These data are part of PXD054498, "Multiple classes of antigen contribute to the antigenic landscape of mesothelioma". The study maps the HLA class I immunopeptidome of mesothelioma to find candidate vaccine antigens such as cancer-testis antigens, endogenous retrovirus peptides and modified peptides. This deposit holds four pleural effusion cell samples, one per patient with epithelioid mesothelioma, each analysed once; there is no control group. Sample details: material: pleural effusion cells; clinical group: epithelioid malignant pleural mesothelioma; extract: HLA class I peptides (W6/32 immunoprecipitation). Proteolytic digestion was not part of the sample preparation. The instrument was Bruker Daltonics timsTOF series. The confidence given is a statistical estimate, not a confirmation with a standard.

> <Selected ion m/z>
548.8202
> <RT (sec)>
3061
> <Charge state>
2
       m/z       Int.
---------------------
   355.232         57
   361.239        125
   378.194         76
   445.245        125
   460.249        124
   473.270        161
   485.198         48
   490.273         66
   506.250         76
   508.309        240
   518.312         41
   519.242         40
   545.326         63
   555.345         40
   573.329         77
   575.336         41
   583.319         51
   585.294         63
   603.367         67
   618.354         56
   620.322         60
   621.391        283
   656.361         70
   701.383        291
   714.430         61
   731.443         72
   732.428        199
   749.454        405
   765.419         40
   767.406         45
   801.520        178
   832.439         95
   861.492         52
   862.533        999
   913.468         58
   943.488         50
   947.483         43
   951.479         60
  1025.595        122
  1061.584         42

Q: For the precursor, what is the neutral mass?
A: 1095.626 Da [(m/z − 1.00728) × 2].

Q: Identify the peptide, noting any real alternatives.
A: AYLQLFTKL
Estimated confidence: 99%

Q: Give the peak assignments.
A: y7 at 862.533, y6 at 749.454, y5 at 621.391, y4 at 508.309, y6-NH3 at 732.428, y3 at 361.239, y8 at 1025.595, y6-H2O at 731.443, int. LQL at 355.232

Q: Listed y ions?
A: y3, y4, y5, y6, y7 and y8.

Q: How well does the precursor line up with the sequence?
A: Using the theoretical m/z of 548.8237, one obtains an error of -6.4 ppm.

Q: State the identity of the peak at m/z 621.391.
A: The signal at m/z 621.391 corresponds to y5, namely the last 5 residues (LFTKL), charge 1+.